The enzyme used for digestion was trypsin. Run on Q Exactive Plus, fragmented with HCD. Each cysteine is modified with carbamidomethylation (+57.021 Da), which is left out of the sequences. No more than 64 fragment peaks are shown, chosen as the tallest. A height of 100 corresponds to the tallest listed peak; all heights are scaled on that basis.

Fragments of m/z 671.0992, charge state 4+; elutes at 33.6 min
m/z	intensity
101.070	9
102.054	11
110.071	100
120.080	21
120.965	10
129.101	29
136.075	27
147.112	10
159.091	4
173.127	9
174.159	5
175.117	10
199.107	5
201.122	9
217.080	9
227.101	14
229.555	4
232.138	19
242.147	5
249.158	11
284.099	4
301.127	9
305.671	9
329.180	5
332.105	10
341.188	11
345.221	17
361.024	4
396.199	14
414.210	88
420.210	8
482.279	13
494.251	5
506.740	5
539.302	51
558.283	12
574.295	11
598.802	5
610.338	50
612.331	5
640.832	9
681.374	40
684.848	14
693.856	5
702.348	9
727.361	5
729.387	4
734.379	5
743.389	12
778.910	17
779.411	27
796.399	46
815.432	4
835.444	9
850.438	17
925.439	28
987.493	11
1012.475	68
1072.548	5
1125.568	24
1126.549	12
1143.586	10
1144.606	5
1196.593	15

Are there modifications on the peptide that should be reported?
No reportable modification.

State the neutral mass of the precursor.
Multiplying (m/z − 1.00728) by 4 gives a neutral mass of 2680.368 Da.

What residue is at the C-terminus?
R (arginine).

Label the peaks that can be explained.
175.117 is y1 +R | 232.138 is y2 +G | 345.221 is y3 +I | 482.279 is y4 +H | 539.302 is y5 +G | 610.338 is y6 +A | 305.671 is y6++ | 681.374 is y7 +A | 341.188 is y7++ | 796.399 is y8 +D | 925.439 is y9 +E | 1012.475 is y10 +S | 506.740 is y10++ | 1125.568 is y11 +L | 1196.593 is y12 +A | 598.802 is y12++ | 727.361 is y15++ +GTV | 414.210 is b3 +IYH | 850.438 is b7 | 987.493 is b8 +H | 494.251 is b8++ | 558.283 is b9++ +Q | 693.856 is b12++ +LGT | 743.389 is b13++ +V | 778.910 is b14++ +A | 835.444 is b15++ +L | 396.199 is b3-H2O | 684.848 is b12-H2O++ | 734.379 is b13-H2O++ | 249.158 is a2 | 173.127 is int. TV-CO | 199.107 is int. PE-CO | 201.122 is int. TV | 217.080 is int. SE | 227.101 is int. PE | 242.147 is int. QL | 301.127 is int. YH | 329.180 is int. GTVA | 332.105 is int. SED | 574.295 is int. PEPIH | 702.348 is int. PEPIHQ | 101.070 is imm. Q | 102.054 is imm. E | 110.071 is imm. H | 136.075 is imm. Y | 779.411 is b14++ isotope

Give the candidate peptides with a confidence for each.
IYHPEPIHQLGTVALSEDAAGHIGR
Reliability: very strong

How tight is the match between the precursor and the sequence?
Since the calculated m/z is 671.1003, the error works out to -1.7 ppm.

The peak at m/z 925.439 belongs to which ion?
m/z 925.439 represents y9, namely the last 9 residues (EDAAGHIGR), charge 1+.

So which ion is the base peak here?
The m/z 110.071 peak is imm. H, meaning the immonium ion of histidine.